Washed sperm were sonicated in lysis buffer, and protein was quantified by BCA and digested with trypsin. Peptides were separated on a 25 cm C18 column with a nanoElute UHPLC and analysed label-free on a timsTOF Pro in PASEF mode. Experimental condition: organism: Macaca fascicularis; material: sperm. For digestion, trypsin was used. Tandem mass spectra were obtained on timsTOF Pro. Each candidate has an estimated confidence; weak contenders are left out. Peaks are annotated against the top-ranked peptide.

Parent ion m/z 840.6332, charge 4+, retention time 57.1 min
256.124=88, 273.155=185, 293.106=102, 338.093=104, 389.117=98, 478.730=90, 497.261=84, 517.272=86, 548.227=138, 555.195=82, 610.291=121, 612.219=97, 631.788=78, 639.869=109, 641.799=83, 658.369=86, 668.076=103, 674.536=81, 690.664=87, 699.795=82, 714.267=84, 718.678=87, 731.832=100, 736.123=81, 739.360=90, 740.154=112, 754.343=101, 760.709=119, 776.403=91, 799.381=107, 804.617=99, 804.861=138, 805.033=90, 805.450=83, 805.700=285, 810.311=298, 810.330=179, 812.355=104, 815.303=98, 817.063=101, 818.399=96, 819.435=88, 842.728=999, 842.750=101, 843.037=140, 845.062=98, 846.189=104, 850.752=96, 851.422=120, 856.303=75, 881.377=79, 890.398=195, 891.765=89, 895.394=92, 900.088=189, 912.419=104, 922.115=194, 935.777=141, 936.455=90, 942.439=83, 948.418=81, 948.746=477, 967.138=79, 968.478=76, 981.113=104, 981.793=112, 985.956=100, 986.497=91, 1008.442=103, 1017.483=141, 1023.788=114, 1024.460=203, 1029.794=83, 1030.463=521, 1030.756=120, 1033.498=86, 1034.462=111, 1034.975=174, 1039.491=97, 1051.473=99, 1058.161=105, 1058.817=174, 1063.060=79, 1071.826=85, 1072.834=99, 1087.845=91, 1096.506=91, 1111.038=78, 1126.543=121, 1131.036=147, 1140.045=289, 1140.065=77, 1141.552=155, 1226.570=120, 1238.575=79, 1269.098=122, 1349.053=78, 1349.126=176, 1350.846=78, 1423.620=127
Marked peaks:
m/z 555.195: y(4)
m/z 612.219: y(5)
m/z 810.311: y(7)
m/z 948.418: y(25)+++
m/z 1029.794: y(27)+++
m/z 273.155: b(2)
m/z 517.272: b(4)
m/z 850.752: b(22)+++
m/z 935.777: b(25)+++
m/z 256.124: b(2)-NH3
m/z 631.788: b(11)-H2O++
m/z 739.360: b(13)-NH3++
Peptide call: TK[+43.0058]PFPWGDGNHTLFHNPHVNPLPTGYEDE
ID confidence: doubtful, 30%
Neutral mass: 3358.504 Da